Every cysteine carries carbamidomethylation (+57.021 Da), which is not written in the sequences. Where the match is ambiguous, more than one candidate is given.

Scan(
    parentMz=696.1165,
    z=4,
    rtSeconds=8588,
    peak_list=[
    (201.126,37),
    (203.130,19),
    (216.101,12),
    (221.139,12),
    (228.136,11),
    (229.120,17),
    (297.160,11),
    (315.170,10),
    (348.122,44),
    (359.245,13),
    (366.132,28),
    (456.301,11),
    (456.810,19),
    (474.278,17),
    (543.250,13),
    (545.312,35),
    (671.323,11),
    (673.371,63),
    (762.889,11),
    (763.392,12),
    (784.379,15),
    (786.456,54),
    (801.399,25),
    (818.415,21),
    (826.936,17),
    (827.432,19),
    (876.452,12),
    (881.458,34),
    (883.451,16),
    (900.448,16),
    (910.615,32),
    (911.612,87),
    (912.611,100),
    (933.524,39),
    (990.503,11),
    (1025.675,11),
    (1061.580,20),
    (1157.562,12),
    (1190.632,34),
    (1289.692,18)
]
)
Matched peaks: 201.13 [a2], 881.46 [y7], 818.42 [y13-NH3(2+)], 229.12 [b2], 543.25 [b5], 763.39 [y12(2+) M+1], 876.45 [y14(2+)], 990.50 [b17-H2O(2+)], 762.89 [y12(2+)], 671.32 [y5]
Putative IDs:
1) DLENAFLNLVQCIQNKPLYFADR	0.90
Mods: only the fixed ones
Calculated monoisotopic mass: 2780.3956 Da
Precursor mass error: +14.8 ppm
Explained intensity: 18%
Bonds covered: 6 of 22
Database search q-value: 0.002
Protein: Annexin A2 (ANXA2, P07355)
Location: 251-273
Protein's organism: Homo sapiens
Precursor neutral mass: 2780.437 Da
Specificity: one end was not made by the enzyme
Order taken from the database: D1-L2, E3-A5, F6-L9, V10-Q11, C12-K16, P17-L18, Y19-R23

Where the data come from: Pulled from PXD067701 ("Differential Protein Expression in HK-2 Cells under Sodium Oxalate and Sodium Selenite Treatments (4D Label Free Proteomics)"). The sample was prepared from Homo sapiens. The sample: strain: HK-2; material: cells; treatment: sodium oxalate. Protease for the digest: trypsin. Run on Q Exactive, fragmented with HCD.